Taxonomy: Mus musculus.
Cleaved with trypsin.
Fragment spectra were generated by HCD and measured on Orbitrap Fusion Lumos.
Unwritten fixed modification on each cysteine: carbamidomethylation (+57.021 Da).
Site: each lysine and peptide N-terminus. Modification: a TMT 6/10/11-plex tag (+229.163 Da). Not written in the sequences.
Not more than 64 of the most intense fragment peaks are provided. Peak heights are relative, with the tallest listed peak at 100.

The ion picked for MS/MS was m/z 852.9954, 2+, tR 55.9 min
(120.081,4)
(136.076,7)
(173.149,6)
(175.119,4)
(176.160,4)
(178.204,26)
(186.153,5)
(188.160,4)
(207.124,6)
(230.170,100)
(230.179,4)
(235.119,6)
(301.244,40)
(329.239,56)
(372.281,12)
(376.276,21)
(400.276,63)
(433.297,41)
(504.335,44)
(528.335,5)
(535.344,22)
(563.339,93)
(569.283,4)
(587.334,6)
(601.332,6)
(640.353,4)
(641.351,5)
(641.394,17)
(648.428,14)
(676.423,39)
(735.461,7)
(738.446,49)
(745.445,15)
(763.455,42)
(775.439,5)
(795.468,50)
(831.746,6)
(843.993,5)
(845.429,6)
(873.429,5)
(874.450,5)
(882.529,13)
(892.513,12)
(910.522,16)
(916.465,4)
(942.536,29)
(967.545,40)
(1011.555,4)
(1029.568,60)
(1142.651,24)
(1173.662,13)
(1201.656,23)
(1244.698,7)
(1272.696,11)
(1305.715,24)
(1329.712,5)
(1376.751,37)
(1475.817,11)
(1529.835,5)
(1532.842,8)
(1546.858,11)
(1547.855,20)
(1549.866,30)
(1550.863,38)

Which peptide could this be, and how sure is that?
{"VAYISFGPHAGK": "99%"}

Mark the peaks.
120.081: imm. F
136.076: imm. Y
207.124: int. PH-CO
230.170: cleaved tag
235.119: int. PH
301.244: a1+
329.239: b1+
372.281: a2+
376.276: y1+
400.276: b2+
433.297: y2+
504.335: y3+
535.344: a3+
563.339: b3+
601.332: b9++
641.394: y4+
648.428: a4+
676.423: b4+
735.461: a5+
738.446: y5+
745.445: b5-H2O+
763.455: b5+
795.468: y6+
843.993: p-H2O++
882.529: a6+
892.513: b6-H2O+
910.522: b6+
942.536: y7+
967.545: b7+
1011.555: y8-H2O+
1029.568: y8+
1142.651: y9+
1173.662: a9+
1201.656: b9+
1244.698: a10+
1272.696: b10+
1305.715: y10+
1329.712: b11+
1376.751: y11+

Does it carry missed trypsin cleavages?
No missed cleavages.

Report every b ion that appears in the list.
b1, b2, b3, b4, b5, b6, b7, b9, b10 and b11.

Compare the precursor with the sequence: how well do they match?
Computed m/z 852.9955, giving -0.1 ppm error.